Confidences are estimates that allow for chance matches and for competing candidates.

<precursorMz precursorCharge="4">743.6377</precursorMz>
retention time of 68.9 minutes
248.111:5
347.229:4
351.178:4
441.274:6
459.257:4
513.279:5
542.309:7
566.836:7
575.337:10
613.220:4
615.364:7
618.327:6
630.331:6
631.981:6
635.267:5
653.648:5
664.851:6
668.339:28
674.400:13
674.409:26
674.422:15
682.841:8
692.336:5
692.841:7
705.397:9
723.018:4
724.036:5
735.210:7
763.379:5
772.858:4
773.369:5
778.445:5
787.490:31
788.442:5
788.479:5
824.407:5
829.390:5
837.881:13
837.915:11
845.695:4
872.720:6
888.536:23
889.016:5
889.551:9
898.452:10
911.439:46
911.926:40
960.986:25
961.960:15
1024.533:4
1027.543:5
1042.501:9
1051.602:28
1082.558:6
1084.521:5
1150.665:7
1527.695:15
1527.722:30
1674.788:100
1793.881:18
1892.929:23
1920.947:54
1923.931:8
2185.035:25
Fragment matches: [(347.229, "y3"), (441.274, "internal LVEV"), (566.836, "y10-H2O^2+"), (575.337, "y5"), (668.339, "b6"), (674.409, "y6"), (692.336, "b12^2+"), (692.841, "b12^2+ 13C"), (787.490, "y7"), (829.390, "b15-NH3^2+"), (888.536, "y8"), (911.439, "b16^2+"), (1042.501, "b18^2+"), (1051.602, "y9"), (1084.521, "b19-NH3^2+"), (1150.665, "y10"), (1527.722, "b14"), (1674.788, "b15"), (1892.929, "a17"), (1920.947, "b17"), (2185.035, "b19")]
Peptide call: VRPEADPYRPSDSGFFVYTLVEVISK (90%)
Error: +3.0 ppm | Explained intensity: 57% | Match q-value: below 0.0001 | Measured neutral mass: 2970.522 Da | Residues whose order the peaks leave open: V1-D6, P7-D12, S13-G14, E22-V23, I24-K26

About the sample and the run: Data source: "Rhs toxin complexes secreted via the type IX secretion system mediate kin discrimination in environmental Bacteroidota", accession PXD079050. The analysed material came from Chryseobacterium nematophagum. The sample: material: culture supernatant (secreted proteins); genotype: wild type; time: overnight culture; extract: TCA precipitation. Digestion protease: trypsin. The instrument used was timsTOF HT.